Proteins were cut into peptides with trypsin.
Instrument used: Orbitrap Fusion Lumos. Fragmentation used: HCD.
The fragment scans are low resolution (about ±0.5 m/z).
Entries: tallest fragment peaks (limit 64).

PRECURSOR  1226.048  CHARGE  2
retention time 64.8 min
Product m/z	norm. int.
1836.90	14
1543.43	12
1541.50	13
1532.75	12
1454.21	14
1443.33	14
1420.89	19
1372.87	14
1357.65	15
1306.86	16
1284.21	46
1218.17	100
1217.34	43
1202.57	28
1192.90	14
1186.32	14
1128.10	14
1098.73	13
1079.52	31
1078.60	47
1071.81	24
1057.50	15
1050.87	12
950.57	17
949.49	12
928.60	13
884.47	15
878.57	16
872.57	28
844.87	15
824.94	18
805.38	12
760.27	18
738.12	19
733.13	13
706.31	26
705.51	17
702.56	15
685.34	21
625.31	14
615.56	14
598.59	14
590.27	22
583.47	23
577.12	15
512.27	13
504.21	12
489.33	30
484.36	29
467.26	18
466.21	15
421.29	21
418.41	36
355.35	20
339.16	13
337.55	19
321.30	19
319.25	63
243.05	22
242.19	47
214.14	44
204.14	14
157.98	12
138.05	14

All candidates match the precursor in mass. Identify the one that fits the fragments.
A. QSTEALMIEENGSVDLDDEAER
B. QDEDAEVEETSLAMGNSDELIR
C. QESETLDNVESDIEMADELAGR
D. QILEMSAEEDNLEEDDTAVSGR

D, sequence QILEMSAEEDNLEEDDTAVSGR. Matched b and y ions by option: 1 for A, 1 for B, 2 for C and 14 for D.

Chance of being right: 0.99
What each peak is: 214.14 (a2), 242.19 (b2), 319.25 (y3), 355.35 (b3), 418.41 (y4), 467.26 (b4-NH3), 484.36 (b4), 489.33 (y5), 590.27 (y6), 685.34 (b6-NH3), 702.56 (b6), 705.51 (y7), 884.47 (b8-H2O), 949.49 (y9), 1078.60 (y10), 1079.52 (y10+i), 1217.34 (prec-H2O^2), 1532.75 (y14-NH3), 1836.90 (y17)